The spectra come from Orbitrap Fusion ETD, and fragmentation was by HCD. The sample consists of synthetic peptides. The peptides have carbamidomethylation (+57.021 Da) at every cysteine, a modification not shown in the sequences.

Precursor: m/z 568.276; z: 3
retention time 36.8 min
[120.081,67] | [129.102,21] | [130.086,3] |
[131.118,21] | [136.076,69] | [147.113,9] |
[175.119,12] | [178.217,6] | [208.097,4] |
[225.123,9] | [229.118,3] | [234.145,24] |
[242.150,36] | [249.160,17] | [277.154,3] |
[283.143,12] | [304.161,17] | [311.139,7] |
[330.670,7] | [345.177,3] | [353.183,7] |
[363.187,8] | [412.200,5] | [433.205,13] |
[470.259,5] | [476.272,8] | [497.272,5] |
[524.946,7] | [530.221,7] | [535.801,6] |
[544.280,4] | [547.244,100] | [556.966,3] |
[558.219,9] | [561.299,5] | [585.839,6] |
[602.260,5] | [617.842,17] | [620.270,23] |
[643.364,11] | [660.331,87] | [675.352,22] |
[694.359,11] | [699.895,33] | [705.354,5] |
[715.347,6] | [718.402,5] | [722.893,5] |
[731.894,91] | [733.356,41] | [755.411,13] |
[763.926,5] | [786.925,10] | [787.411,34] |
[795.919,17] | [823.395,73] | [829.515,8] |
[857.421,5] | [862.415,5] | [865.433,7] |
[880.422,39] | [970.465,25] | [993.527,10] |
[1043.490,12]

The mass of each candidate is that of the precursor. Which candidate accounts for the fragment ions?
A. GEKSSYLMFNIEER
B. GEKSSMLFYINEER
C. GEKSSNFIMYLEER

B, i.e. GEKSSMLFYINEER. Looking at matched b and y ions, we get 7 for A, 13 for B and 4 for C.

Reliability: 0.99
Annotated peaks: {"y1": 175.119, "y2": 304.161, "y3": 433.205, "y4": 547.244, "y5": 660.331, "y5++": 330.670, "y6": 823.395, "y6++": 412.200, "y7": 970.465, "b6": 620.270, "b7": 733.356, "b8": 880.422, "b9": 1043.490, "y4-NH3": 530.221, "b6-H2O": 602.260, "b7-H2O": 715.347, "b8-H2O": 862.415, "a7": 705.354, "YI-CO internal": 249.160, "YI internal": 277.154, "FY-CO internal": 283.143, "FY internal": 311.139, "EKS internal": 345.177, "immonium F": 120.081, "immonium Y": 136.076}
Probably co-isolated: LQLDLQKM[Oxidation]ELLESK [z=3] - y1 147.113, y2 234.145, b2 242.150, y3 363.187, b4 470.259, y4 476.272, y6 718.402, y7 865.433, y8 993.527